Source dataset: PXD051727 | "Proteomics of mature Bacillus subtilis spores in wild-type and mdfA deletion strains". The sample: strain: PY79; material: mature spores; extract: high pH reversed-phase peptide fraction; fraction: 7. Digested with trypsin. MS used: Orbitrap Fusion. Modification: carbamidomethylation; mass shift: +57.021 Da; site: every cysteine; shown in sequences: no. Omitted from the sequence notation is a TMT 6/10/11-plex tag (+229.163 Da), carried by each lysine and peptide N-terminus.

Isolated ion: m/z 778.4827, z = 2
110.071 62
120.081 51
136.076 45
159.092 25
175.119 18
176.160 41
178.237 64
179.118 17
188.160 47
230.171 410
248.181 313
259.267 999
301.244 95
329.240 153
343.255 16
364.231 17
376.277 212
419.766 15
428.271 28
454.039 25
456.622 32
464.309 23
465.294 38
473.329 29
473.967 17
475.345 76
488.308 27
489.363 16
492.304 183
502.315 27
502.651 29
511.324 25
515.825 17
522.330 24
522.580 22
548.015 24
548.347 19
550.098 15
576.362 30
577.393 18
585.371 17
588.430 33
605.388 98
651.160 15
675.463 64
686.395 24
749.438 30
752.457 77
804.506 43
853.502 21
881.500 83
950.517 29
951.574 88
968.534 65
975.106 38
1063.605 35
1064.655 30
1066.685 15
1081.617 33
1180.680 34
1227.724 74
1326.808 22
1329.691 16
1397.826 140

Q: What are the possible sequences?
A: VYLFESLVK [near certain, 99%]

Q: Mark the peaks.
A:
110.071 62 n/a
120.081 51 imm F
136.076 45 imm Y
159.092 25 n/a
175.119 18 n/a
176.160 41 n/a
178.237 64 n/a
179.118 17 n/a
188.160 47 n/a
230.171 410 intact tag
248.181 313 n/a
259.267 999 n/a
301.244 95 a1
329.240 153 b1
343.255 16 n/a
364.231 17 n/a
376.277 212 y1
419.766 15 n/a
428.271 28 n/a
454.039 25 n/a
456.622 32 n/a
464.309 23 a2
465.294 38 n/a
473.329 29 n/a
473.967 17 n/a
475.345 76 y2
488.308 27 n/a
489.363 16 n/a
492.304 183 b2
502.315 27 n/a
502.651 29 n/a
511.324 25 n/a
515.825 17 n/a
522.330 24 n/a
522.580 22 n/a
548.015 24 n/a
548.347 19 n/a
550.098 15 n/a
576.362 30 n/a
577.393 18 a3
585.371 17 n/a
588.430 33 y3
605.388 98 b3
651.160 15 n/a
675.463 64 y4
686.395 24 n/a
749.438 30 n/a
752.457 77 b4
804.506 43 y5
853.502 21 a5
881.500 83 b5
950.517 29 b6-H2O
951.574 88 y6
968.534 65 b6
975.106 38 n/a
1063.605 35 b7-H2O
1064.655 30 y7
1066.685 15 n/a
1081.617 33 b7
1180.680 34 b8
1227.724 74 y8
1326.808 22 n/a
1329.691 16 n/a
1397.826 140 n/a

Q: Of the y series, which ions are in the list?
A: y1, y2, y3, y4, y5, y6, y7 and y8.

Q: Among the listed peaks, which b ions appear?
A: b1, b2, b3, b4, b5, b6, b7 and b8.

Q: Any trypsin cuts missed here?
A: Zero missed sites.

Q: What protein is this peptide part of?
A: Sporulation protein YdcC (ydcC, P96619), residues 121 to 129.